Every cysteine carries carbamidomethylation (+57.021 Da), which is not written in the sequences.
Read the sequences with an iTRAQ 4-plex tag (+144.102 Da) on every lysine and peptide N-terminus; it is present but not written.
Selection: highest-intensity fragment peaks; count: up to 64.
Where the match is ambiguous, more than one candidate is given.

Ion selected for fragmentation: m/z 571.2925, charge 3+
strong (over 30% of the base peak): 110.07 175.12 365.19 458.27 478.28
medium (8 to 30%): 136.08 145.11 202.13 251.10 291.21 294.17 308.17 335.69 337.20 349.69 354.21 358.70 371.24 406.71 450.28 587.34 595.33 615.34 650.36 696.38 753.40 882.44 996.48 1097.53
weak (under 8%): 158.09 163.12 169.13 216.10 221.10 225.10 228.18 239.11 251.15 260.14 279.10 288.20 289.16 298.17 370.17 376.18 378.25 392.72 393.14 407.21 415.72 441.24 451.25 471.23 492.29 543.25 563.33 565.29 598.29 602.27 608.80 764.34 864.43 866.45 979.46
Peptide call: GYLHTNEGTHSPVR
Conf.: secure
Elemental formula: C71[13C]3H114N23[15N]O23
Error: -0.2 ppm
Intensity explained: 80%
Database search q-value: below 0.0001
Source protein: Solute carrier family 25 member 35 (Slc25a35, Q5SWT3)
Residues: 91-104
Order not shown by the fragments: P12-V13
Labelled peaks: 110.07 imm H, 136.08 imm Y, 145.11 intact tag, 158.09 y1-NH3, 175.12 y1, 202.13 b1, 216.10 TN internal, 221.10 HT-H2O internal, 225.10 HS internal, 239.11 HT internal, 251.15 LH internal, 289.16 y5-H2O++, 298.17 y5++, 308.17 b4++, 337.20 a2, 349.69 b5-H2O++, 354.21 y3-NH3, 358.70 b5++, 365.19 b2, 371.24 y3, 406.71 b6-H2O++, 407.21 b6-NH3++, 415.72 b6++, 441.24 y4-NH3, 450.28 a3, 458.27 y4, 471.23 b7-H2O++, 478.28 b3, 565.29 prec-H2O+++, 587.34 a4, 595.33 y5, 608.80 y11-H2O++, 615.34 b4, 696.38 y6, 753.40 y7, 864.43 y8-H2O, 882.44 y8, 979.46 y9-NH3, 996.48 y9, 1097.53 y10

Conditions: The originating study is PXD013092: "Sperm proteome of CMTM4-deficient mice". Organism of origin: Mus musculus. Conditions of this sample: material: sperm; itraq mix: Cmtm4 knockout and wild type. Digestion of the proteins employed trypsin. The mass spectrometer was Q Exactive.